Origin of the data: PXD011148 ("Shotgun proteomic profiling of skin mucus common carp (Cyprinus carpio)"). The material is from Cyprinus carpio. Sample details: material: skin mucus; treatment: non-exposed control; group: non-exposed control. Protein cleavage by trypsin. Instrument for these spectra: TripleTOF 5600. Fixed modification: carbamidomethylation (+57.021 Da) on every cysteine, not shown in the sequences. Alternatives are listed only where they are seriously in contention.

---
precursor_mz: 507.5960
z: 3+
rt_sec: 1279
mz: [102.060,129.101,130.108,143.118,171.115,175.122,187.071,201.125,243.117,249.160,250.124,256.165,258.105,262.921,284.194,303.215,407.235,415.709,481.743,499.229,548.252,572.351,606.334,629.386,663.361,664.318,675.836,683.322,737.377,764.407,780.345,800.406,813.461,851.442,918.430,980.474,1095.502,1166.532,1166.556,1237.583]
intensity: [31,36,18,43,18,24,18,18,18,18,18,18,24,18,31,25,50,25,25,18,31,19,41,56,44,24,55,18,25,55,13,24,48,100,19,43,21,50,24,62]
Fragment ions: {"143.118": "a2", "171.115": "b2", "187.071": "int(AD)", "256.165": "int(LAA)", "284.194": "b3", "303.215": "y2", "481.743": "y9-H2O 2+", "548.252": "y10 2+", "606.334": "y5", "663.361": "y6", "675.836": "y13 2+", "764.407": "y7", "851.442": "y8", "980.474": "y9", "1095.502": "y10", "1166.556": "y11", "1237.583": "y12"}
Shortlist:
#1 GILAADESTGTMAKR, 99%
Formula: C62H109N19O23S
Calculated monoisotopic mass: 1519.7664 Da
Mass error: -0.2 ppm
Bonds covered: 10 of 14
Precursor neutral mass: 1519.766 Da